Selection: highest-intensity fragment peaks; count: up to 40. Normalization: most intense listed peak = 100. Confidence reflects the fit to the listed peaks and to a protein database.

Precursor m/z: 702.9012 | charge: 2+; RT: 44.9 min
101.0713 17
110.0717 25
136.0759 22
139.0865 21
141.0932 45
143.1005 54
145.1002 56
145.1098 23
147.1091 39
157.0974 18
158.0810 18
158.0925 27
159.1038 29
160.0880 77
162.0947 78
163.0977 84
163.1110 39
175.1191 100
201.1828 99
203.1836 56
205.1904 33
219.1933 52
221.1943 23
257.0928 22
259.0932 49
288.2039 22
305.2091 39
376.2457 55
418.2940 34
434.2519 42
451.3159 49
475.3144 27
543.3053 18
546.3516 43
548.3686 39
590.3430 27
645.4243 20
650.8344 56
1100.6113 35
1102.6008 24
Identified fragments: y1-17 (158.09) | y1 (175.12) | y2 (288.20) | b1 (434.25)
Possible peptides:
* (+304.21)-EGILSPSELR, probability 90%
PTMs: an iTRAQ 8-plex tag on the N-terminus
Monoisotopic mass: 1403.7927 Da
Matched intensity: 12%
Backbone bonds with an ion: 3 of 9
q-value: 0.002
Source protein: Rho guanine nucleotide exchange factor 12 (ARHGEF12, Q9NZN5)
Organism: Homo sapiens
Neutral mass: 1403.788 Da

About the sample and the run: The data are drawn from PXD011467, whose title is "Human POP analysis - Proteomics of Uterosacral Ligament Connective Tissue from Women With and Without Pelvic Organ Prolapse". Sample source (organism): Homo sapiens. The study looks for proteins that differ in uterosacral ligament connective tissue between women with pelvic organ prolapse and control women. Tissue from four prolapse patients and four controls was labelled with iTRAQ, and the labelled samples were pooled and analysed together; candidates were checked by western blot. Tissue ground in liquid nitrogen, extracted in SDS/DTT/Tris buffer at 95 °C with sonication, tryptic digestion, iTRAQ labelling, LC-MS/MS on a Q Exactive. The sample: material: uterosacral ligament connective tissue. The protein sample was treated with trypsin for digestion. The instrument used was Q Exactive.